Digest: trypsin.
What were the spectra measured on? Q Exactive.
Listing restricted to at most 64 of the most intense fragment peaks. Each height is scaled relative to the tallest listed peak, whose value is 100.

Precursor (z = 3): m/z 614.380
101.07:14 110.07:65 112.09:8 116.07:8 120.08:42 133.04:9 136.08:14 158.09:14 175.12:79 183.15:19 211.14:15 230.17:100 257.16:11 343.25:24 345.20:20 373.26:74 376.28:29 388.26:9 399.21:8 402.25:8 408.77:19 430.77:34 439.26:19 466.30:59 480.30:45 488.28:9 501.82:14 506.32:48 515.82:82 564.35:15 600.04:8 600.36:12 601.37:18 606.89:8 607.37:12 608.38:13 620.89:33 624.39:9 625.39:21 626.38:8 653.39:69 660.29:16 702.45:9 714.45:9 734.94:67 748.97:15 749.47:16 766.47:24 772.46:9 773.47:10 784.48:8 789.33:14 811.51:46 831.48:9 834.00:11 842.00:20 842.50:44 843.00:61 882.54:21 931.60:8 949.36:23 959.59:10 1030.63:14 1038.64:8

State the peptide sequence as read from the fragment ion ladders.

The precursor m/z of 614.380 at charge 3+ translates to a neutral mass of 1840.118 Da.

For the y series, read from the C-terminus and start from water plus a proton (19.018):
y1 175.12: +156.10 = R
y3 373.26: +198.14 = maybe V + V
y4 488.28: +115.02 = D
y5 601.37: +113.09 = L/I
y6 714.45: +113.08 = L/I
y7 811.51: +97.06 = P
y8 882.54: +71.03 = A
y ion 1038.64: +156.10 = perhaps R, or G + V (order unknown)
From the last y ion up to MH+: 802.49 = a gap, left open

Beginning at a proton (1.007), read the b ions from the N-terminus:
b1 345.20: +344.19 = maybe D, after taking off the terminal +229.16
b2 702.45: +357.25 = K(+229.16)
b ion 959.59: +257.14 = perhaps R + T (order unknown)
b ion 1030.63: +71.04 = A

From b 702.45, y 1038.64 and the neutral mass: 101.04 = T

That gives [gap 344.19]K(tmt)T[gap 156.10]APLLD[gap 198.14]R; these steps do not settle the rest. L = Leu or Ile.

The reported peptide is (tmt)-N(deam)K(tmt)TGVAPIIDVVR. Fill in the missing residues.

Gap 344.19 -> (tmt)-N(deam) (344.190)
Gap 156.10 -> GV (156.090)
Gap 198.14 -> VV (198.137)
Whole peptide: calculated 1840.119 Da, measured 1840.118.

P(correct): 0.99
Labelled peaks:
112.09: imm(R-NH3)
158.09: y1-NH3
175.12: y1
183.15: int. PI-CO
211.14: int. PI
230.17: intact tag
257.16: y2-NH3
345.20: b1
373.26: y3
402.25: b3^2+
430.77: b4^2+
439.26: int. PIID
480.30: b5^2+
488.28: y4
515.82: b6^2+
564.35: b7^2+
601.37: y5
608.38: precursor-H2O^3+
620.89: b8^2+
702.45: b2
714.45: y6
734.94: b10^2+
748.97: y12^2+
749.47: y12^2+ isotope
784.48: b11^2+
811.51: y7
882.54: y8
931.60: a5
959.59: b5
1030.63: b6
1038.64: y10